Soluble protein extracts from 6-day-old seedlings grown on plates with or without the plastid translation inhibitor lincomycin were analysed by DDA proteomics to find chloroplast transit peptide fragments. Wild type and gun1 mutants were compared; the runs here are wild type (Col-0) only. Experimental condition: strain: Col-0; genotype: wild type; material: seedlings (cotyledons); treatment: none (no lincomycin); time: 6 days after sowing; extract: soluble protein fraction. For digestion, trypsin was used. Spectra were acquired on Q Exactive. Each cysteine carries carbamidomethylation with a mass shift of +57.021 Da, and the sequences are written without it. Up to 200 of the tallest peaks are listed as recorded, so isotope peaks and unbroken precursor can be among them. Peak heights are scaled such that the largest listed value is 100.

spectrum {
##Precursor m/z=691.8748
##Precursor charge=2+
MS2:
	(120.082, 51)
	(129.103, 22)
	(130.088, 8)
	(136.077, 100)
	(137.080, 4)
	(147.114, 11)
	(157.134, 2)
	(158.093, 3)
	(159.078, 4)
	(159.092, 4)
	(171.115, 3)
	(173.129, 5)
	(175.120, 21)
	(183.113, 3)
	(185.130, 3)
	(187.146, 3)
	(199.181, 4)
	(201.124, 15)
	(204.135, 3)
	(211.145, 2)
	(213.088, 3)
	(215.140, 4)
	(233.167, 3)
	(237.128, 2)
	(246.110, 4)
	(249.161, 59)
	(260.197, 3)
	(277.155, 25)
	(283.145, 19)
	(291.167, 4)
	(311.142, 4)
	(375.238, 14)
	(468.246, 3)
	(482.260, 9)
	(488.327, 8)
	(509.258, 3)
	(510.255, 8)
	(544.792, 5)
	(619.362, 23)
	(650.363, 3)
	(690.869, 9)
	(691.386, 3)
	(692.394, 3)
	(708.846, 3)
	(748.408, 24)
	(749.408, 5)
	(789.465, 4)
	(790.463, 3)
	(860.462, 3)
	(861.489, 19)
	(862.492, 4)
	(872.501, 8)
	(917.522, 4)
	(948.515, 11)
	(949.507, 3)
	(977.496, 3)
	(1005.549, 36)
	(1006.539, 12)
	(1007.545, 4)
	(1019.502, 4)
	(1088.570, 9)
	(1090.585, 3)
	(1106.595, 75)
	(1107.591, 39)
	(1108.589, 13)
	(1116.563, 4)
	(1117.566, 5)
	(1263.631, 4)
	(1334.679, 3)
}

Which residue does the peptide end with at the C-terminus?
Arginine, i.e. R.

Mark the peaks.
y1 +R at 175.120; y3 +SL at 375.238; y4 +I at 488.327; y5 +M at 619.362; y6 +E at 748.408; y7 +L at 861.489; y8 +S at 948.515; y9 +G at 1005.549; y10 +T at 1106.595; b2 +LY at 277.155; y1-NH3 at 158.093; y10-H2O at 1088.570; y10-H2O++ at 544.792; a2 at 249.161; int TG at 159.078; int SL-CO at 173.129; int SL-H2O at 183.113; int SL at 201.124; int TGS at 246.110; imm. Y at 136.077; imm. Y isotope at 137.080; y6 isotope at 749.408; y7 isotope at 862.492; y10 isotope at 1107.591; y10 2nd isotope at 1108.589

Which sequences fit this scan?
LYTGSLEMISLR
Confidence: 0.99
Next best: none found

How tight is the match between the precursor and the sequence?
The calculated value is m/z 691.8710, and the resulting error is +5.4 ppm.

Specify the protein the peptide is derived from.
Alanine--glyoxylate aminotransferase 2 homolog 1, mitochondrial (AGT2, Q940M2), residues 176 to 187; the same sequence is also encoded elsewhere (other genes: 2).

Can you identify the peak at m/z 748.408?
m/z 748.408 = y6; the last 6 residues (EMISLR), charge 1+.

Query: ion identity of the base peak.
m/z 136.077 = imm. Y; the immonium ion of tyrosine.